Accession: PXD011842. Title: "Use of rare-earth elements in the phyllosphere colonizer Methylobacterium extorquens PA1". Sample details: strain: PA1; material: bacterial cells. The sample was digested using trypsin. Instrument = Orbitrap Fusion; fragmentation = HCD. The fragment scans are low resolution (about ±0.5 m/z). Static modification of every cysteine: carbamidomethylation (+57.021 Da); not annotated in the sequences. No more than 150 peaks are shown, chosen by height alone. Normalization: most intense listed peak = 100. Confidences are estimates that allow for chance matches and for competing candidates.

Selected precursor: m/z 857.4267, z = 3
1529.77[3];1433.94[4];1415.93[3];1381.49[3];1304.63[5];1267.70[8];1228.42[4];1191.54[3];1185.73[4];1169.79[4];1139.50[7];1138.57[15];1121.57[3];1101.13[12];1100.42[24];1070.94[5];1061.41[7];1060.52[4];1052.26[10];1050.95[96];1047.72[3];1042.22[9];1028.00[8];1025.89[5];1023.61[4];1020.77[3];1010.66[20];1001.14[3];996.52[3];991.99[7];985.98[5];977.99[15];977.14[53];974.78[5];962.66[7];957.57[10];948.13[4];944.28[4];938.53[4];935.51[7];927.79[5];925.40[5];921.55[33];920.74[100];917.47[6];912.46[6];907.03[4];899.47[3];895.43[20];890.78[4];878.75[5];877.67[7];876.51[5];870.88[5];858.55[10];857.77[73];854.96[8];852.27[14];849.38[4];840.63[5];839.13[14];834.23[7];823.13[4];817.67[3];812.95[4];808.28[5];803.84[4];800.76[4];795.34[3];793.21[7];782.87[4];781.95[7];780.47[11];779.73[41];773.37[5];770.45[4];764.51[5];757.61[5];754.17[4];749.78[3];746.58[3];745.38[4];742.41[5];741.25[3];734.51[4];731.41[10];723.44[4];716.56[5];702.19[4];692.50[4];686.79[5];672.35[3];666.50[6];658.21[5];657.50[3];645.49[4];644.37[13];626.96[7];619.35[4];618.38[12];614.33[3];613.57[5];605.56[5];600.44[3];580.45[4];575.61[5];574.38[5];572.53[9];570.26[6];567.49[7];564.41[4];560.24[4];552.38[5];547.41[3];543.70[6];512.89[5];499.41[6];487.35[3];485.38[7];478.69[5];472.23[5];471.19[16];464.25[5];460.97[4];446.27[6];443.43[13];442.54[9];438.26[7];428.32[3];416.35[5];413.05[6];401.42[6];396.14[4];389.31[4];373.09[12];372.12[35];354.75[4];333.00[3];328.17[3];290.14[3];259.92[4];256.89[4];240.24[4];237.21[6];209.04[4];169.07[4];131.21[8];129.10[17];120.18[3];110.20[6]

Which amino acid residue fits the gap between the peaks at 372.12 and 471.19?
The match is valine (V): gap 99.07, residue mass 99.07.

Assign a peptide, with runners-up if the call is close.
YAHVFLPGASFLEKDGTFTNAER (near certain)

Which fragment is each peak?
110.20 (imm(H)), 120.18 (imm(F)), 372.12 (b3), 373.09 (b3 13C), 443.43 (b8^2+), 471.19 (b4), 618.38 (b5), 619.35 (b5 13C), 731.41 (b6), 779.73 (y21^3+), 895.43 (y8), 920.74 (y17^2+), 977.14 (y18^2+), 1010.66 (y9), 1050.95 (y19^2+), 1100.42 (y20^2+), 1138.57 (y10), 1139.50 (y10 13C), 1267.70 (y11)

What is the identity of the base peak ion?
The ion at m/z 920.74 is y17^2+, corresponding to the last 17 residues (PGASFLEKDGTFTNAER), charge 2+.

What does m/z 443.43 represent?
The annotation at m/z 443.43 is b8^2+, which stands for the first 8 residues (YAHVFLPG), charge 2+.